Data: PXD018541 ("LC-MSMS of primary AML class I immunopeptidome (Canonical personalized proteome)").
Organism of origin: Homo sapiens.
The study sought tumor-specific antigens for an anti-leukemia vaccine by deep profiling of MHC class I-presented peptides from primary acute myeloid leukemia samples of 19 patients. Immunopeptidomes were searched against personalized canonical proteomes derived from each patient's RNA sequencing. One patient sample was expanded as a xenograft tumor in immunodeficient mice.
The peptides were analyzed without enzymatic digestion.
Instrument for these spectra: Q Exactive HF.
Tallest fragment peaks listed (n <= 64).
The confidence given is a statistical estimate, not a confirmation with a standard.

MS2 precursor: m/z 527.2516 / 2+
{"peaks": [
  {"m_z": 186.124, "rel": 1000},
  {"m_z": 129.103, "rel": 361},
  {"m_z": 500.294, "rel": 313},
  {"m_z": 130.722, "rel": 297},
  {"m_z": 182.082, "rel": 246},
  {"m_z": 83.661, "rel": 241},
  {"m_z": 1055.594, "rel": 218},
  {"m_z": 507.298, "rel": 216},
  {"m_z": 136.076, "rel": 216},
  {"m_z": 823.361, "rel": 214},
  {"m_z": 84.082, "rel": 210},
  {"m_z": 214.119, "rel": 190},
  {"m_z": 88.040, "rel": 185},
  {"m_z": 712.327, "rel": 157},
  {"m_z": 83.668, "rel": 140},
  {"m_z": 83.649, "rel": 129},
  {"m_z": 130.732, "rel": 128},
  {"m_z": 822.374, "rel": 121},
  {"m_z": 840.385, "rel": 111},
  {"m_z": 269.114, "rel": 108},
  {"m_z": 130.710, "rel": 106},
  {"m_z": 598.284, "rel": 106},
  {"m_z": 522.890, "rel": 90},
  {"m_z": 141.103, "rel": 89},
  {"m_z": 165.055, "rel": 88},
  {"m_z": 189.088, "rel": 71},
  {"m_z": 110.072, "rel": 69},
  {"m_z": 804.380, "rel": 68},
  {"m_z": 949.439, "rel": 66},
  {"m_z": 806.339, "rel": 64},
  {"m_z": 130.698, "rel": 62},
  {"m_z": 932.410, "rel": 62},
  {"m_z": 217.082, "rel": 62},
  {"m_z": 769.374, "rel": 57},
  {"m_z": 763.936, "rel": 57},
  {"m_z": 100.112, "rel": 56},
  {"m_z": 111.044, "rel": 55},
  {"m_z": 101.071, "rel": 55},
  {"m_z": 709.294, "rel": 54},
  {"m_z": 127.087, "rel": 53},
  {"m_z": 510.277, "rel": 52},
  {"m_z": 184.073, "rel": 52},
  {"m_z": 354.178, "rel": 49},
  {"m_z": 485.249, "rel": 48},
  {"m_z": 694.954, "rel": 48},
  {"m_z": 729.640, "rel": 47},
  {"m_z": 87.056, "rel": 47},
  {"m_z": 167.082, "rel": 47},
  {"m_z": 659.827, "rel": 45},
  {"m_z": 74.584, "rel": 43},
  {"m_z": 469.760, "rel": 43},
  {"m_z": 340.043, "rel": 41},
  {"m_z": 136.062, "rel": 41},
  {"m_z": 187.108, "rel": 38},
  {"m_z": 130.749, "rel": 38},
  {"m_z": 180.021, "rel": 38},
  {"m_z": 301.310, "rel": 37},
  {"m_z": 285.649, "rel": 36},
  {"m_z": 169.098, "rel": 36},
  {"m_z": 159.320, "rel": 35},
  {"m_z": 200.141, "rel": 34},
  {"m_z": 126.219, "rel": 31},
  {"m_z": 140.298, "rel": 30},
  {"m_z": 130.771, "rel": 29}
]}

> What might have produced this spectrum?
NVQNKNSSY
Confidence: 0.99
Runners-up: none

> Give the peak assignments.
84.082	imm. K-17
87.056	a1
101.071	imm. Q
136.076	imm. Y
182.082	y1
186.124	a2
214.119	b2
269.114	y2
485.249	internal-QNKN
598.284	y5
712.327	y6
822.374	y7-18
823.361	y7-17
840.385	y7

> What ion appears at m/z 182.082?
The peak at m/z 182.082 is y1: the last residue (Y), charge 1+.

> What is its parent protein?
Tubulin beta-4B chain (TUBB4B, P68371), residues 332 to 340; number of other genes with the same peptide: 3.

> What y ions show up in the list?
y1, y2, y5, y6 and y7.